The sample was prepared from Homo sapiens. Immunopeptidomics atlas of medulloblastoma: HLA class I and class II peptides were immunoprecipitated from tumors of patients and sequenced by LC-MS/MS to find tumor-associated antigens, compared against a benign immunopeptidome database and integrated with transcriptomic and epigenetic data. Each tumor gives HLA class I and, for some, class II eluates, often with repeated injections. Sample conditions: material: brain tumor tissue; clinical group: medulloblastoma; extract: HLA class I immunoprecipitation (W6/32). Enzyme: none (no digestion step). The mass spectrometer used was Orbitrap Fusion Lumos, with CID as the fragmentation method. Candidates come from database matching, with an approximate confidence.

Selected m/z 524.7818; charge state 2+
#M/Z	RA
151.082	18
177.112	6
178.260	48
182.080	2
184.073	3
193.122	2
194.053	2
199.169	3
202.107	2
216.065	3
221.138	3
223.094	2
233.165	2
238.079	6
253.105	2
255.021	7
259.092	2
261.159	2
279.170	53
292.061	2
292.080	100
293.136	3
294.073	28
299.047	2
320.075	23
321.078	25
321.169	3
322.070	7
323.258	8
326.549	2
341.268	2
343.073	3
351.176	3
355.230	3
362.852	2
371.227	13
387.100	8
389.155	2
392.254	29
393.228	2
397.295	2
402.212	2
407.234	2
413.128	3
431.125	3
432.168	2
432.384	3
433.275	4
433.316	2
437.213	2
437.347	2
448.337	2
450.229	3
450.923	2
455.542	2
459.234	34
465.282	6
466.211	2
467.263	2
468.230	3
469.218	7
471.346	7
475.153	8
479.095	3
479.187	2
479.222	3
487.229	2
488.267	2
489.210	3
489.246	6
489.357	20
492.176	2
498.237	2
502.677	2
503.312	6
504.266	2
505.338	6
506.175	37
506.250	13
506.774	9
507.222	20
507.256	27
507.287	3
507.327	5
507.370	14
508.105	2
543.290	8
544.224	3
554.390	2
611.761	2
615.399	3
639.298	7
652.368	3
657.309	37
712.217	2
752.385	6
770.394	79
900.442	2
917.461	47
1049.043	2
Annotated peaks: b(2) 259.092, y(2)-H2O 261.159, y(2) 279.170, y(3) 392.254, b(4)-H2O 413.128, y(4) 505.338, b(5) 544.224, b(6)-H2O 639.298, b(6) 657.309, b(7)-H2O 752.385, b(7) 770.394, b(8) 917.461
Candidate sequences:
1) EEGDLLLFL (99%)
Modified residues: none; Chemical formula: C49H77N9O16; Precursor mass error: +0.2 ppm; Explained intensity: 29%; Backbone bonds with an ion: 5 of 8; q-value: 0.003; Protein: ATP-dependent RNA helicase DHX15 (DHX15, O43143); Residues the ladder does not order: G3-L5